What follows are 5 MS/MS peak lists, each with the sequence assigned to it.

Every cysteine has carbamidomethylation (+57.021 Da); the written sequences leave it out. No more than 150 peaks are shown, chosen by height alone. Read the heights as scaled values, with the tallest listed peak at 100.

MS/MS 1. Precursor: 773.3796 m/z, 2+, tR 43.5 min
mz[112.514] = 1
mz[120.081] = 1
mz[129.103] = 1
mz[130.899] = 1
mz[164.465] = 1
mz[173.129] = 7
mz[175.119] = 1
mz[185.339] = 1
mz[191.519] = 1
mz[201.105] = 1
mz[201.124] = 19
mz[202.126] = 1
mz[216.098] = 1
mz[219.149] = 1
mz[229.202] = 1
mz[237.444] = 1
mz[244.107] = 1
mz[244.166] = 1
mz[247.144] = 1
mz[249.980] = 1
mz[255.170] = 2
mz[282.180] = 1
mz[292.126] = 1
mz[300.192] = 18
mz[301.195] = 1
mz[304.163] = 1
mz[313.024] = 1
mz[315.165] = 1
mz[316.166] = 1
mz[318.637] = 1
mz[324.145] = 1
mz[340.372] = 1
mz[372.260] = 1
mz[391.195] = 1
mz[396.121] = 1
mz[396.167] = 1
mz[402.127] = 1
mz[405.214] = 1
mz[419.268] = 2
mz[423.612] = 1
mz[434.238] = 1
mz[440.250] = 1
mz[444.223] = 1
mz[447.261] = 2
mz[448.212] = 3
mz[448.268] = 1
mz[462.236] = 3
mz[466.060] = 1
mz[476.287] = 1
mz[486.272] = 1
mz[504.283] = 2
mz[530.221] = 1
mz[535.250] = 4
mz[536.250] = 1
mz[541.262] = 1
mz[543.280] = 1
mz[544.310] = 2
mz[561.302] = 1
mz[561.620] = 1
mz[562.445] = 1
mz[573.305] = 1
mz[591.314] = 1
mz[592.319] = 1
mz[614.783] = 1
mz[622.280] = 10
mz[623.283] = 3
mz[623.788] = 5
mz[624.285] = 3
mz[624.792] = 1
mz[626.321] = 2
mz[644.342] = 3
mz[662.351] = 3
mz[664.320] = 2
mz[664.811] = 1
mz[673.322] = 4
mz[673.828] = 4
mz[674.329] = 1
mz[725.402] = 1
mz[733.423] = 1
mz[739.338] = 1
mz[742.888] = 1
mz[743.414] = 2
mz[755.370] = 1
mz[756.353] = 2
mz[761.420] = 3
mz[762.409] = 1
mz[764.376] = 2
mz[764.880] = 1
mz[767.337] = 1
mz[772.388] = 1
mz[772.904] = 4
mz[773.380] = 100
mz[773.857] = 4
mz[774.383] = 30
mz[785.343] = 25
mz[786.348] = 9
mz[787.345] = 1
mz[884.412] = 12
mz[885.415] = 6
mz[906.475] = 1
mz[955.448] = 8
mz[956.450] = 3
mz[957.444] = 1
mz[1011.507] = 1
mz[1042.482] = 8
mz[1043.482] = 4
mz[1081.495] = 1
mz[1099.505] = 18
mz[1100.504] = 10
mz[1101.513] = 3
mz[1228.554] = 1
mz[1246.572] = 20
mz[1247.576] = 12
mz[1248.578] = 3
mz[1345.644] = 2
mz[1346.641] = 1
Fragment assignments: 120.081 immonium F, 173.129 a2, 175.119 y1, 201.124 b2, 202.126 b2 iso1, 216.098 internal-GSA, 219.149 internal-VF-CO, 247.144 internal-VF, 282.180 b3-H2O, 300.192 b3, 301.195 b3 iso1, 304.163 y2, 315.165 internal-GSAV, 391.195 y3, 419.268 a4, 447.261 b4, 448.212 y4, 448.268 b4 iso1, 476.287 a5, 486.272 b5-H2O, 504.283 b5, 535.250 y5, 536.250 y5 iso1, 573.305 b6-H2O, 591.314 b6, 592.319 b6 iso1, 614.783 y12-H2O(2+), 622.280 y6, 623.283 y6 iso1, 623.788 y12(2+), 624.285 y12(2+) iso1, 624.792 y12(2+) iso2, 644.342 b7-H2O, 662.351 b7, 664.320 y13-H2O(2+), 664.811 y13-NH3(2+), 673.322 y13(2+), 673.828 y13(2+) iso1, 674.329 y13(2+) iso2, 733.423 a8, 743.414 b8-H2O, 761.420 b8, 764.376 p-H2O(2+), 764.880 p-H2O(2+) iso1, 767.337 y7-H2O, 773.380 p(2+), 785.343 y7, 786.348 y7 iso1, 787.345 y7 iso2, 884.412 y8, 885.415 y8 iso1, 906.475 b9-H2O, 955.448 y9, 956.450 y9 iso1, 1011.507 b10, 1042.482 y10, 1043.482 y10 iso1, 1081.495 y11-H2O, 1099.505 y11, 1100.504 y11 iso1, 1101.513 y11 iso2, 1228.554 y12-H2O, 1246.572 y12, 1247.576 y12 iso1, 1248.578 y12 iso2, 1345.644 y13, 1346.641 y13 iso1
Potential peptides:
- SLVFGSAVYSSGSER, probability 99%
Calculated mass: 1544.7471 Da; Error: -1.6 ppm; Bond coverage: 13 of 14; Protein's organism: Homo sapiens

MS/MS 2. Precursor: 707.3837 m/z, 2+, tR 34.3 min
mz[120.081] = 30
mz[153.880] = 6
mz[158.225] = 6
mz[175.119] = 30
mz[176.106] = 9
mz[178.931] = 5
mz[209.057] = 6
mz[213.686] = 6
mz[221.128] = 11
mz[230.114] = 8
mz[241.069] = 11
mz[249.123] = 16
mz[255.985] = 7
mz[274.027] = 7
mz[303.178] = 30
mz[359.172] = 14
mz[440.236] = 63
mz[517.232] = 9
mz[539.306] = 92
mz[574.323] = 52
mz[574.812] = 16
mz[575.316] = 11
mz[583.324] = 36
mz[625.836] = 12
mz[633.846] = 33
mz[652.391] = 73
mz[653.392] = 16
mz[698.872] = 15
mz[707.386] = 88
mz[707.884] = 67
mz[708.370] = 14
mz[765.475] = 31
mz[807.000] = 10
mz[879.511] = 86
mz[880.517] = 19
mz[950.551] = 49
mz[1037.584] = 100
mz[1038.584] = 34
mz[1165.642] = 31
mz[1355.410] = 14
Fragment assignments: 120.081 immonium F, 175.119 y1, 221.128 a2, 230.114 internal-TQ, 249.123 b2, 303.178 y2, 359.172 b3-H2O, 440.236 y3, 539.306 y4, 574.323 y10-H2O(2+), 574.812 y10-NH3(2+), 575.316 y10-NH3(2+) iso1, 583.324 y10(2+), 633.846 y11(2+), 652.391 y5, 653.392 y5 iso1, 698.872 p-NH3(2+), 707.386 p(2+), 707.884 p(2+) iso1, 765.475 y6, 879.511 y7, 880.517 y7 iso1, 950.551 y8, 1037.584 y9, 1038.584 y9 iso1, 1165.642 y10
Potential peptides:
- FTQSANLIVHQR, probability 99%
Calculated mass: 1412.7524 Da; Error: +0.3 ppm; Bond coverage: 11 of 11; Protein's organism: Homo sapiens

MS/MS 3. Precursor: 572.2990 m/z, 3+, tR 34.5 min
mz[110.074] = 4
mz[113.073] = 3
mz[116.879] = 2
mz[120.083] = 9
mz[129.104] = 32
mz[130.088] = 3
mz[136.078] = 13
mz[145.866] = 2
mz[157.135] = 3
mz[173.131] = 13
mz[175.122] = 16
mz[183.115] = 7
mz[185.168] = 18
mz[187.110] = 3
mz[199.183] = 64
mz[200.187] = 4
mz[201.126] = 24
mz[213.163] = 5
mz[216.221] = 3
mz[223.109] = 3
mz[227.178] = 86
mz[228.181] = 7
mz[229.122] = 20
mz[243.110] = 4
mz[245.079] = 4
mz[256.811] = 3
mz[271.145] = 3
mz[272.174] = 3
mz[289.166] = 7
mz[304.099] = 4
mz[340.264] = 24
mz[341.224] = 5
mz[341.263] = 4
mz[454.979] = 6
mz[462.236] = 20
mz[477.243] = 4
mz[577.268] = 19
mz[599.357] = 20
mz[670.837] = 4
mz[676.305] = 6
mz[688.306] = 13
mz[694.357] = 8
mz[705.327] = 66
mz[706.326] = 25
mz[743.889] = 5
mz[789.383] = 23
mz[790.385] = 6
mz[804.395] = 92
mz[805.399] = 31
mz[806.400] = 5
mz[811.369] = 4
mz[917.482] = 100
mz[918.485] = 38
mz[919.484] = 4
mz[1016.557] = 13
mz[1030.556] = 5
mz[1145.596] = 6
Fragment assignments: 175.122 y1, 201.126 a2, 229.122 b2, 243.110 internal-GNA, 271.145 internal-VGN, 289.166 y2, 341.263 internal-VKL, 676.305 y5, 694.357 y12(2+), 743.889 y13(2+), 789.383 y6, 790.385 y6 iso1, 917.482 y7, 918.485 y7 iso1, 919.484 y7 iso2, 1016.557 y8, 1145.596 y9
Potential peptides:
- LDVGNAEVKLEEENR, probability 90%
Calculated mass: 1713.8533 Da; Error: +12.7 ppm; Bond coverage: 9 of 14

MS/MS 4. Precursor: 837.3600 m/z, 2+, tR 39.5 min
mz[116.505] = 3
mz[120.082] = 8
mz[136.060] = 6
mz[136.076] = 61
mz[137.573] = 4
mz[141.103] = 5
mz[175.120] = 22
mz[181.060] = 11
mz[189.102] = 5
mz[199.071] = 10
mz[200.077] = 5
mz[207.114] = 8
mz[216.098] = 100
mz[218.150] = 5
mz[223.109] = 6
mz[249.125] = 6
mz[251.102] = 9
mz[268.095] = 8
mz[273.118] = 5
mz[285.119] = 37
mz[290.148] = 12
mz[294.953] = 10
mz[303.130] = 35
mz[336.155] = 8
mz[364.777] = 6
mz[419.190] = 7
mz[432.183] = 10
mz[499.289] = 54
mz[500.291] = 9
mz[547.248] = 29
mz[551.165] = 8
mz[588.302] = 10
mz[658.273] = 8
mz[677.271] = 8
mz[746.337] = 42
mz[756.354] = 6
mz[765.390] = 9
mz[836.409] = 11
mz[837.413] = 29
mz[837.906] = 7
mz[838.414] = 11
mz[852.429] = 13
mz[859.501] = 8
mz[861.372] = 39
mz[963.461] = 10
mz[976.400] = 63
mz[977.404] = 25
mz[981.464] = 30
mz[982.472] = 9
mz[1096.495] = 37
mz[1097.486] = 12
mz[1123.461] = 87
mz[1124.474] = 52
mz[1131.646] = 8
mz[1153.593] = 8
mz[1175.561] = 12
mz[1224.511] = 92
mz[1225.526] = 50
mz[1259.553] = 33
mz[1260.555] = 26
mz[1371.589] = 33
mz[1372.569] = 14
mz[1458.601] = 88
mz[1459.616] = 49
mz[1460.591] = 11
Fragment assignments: 120.082 immonium F, 175.120 y1, 199.071 b2-NH3, 216.098 b2, 249.125 internal-FT, 273.118 y2-NH3, 285.119 b3-H2O, 290.148 y2, 303.130 b3, 336.155 internal-SFT, 419.190 y3, 432.183 b4-H2O, 547.248 y4, 658.273 y5-NH3, 746.337 y6, 861.372 y7, 976.400 y8, 977.404 y8 iso1, 1123.461 y9, 1224.511 y10, 1371.589 y11, 1458.601 y12, 1459.616 y12 iso1
Potential peptides:
- SQSFTFDDAQQEDR, probability 99%
Calculated mass: 1672.6965 Da; Error: +5.3 ppm; Bond coverage: 11 of 13; Protein's organism: Homo sapiens

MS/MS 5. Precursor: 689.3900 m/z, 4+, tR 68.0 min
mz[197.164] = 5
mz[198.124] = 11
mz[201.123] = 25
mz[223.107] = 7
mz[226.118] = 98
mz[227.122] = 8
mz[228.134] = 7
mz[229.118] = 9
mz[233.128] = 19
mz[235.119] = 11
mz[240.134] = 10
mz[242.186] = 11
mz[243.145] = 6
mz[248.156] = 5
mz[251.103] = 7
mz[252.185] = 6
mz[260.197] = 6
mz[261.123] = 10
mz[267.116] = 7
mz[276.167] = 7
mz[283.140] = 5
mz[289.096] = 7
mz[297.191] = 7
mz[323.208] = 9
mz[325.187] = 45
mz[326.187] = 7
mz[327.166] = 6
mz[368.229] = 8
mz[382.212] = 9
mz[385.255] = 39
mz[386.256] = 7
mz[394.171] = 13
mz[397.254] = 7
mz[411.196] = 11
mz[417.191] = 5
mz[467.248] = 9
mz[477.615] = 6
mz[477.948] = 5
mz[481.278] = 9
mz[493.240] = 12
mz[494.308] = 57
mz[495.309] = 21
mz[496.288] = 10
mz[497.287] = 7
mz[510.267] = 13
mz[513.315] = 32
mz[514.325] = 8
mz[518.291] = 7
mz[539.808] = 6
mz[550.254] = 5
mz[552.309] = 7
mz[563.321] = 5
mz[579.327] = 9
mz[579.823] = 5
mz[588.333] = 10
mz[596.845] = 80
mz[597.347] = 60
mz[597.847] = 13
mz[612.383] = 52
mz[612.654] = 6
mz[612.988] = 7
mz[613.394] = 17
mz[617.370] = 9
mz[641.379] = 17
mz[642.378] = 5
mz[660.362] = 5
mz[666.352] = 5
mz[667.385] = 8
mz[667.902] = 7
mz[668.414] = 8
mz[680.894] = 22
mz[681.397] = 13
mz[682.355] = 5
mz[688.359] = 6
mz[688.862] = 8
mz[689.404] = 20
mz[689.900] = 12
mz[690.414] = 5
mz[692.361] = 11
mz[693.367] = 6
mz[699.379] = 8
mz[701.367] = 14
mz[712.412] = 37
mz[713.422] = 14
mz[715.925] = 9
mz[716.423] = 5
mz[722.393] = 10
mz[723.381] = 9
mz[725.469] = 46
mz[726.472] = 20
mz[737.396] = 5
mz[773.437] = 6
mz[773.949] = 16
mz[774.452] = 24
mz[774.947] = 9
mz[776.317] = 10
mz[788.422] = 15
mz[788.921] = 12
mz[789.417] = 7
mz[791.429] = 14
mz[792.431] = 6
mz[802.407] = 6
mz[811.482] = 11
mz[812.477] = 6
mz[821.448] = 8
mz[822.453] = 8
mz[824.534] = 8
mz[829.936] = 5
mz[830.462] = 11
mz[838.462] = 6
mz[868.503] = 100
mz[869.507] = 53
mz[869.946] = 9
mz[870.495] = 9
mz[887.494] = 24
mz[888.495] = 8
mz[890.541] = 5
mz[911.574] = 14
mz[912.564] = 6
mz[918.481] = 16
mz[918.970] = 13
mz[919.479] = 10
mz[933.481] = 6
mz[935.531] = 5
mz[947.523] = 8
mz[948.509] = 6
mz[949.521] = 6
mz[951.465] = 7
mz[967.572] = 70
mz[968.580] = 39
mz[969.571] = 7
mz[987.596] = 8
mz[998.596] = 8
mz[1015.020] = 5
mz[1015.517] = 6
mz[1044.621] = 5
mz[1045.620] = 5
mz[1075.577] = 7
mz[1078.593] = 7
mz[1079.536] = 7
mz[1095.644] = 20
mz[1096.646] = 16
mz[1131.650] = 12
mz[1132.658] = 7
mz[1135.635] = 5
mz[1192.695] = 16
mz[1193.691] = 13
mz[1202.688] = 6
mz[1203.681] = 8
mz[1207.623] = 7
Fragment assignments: 228.134 internal-GVA, 242.186 y2-H2O, 260.197 y2, 283.140 internal-ANP, 325.187 internal-PQV, 326.187 internal-PQV iso1, 382.212 internal-PQVG, 397.254 y3, 411.196 internal-ANPQ, 481.278 internal-PQVGV, 494.308 y4, 495.309 y4 iso1, 539.808 y10-NH3(2+), 588.333 y11-NH3(2+), 596.845 y11(2+), 597.347 y11(2+) iso1, 597.847 y11(2+) iso2, 641.379 y5, 642.378 y5 iso1, 712.412 y6, 713.422 y6 iso1, 811.482 y7, 821.448 b14-H2O(2+), 830.462 b14(2+), 868.503 y8, 869.507 y8 iso1, 967.572 y9, 968.580 y9 iso1, 1078.593 y10-NH3, 1095.644 y10, 1096.646 y10 iso1, 1192.695 y11, 1193.691 y11 iso1
Potential peptides:
- [Acetyl]-VAIVRYAYDKRANPQVGVAFPHIK, probability 90%
Calculated mass: 2753.5129 Da; Error: +6.5 ppm; Bond coverage: 10 of 23; Protein's organism: Homo sapiens

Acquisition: Biological source: Homo sapiens. Fragment ions were generated by HCD.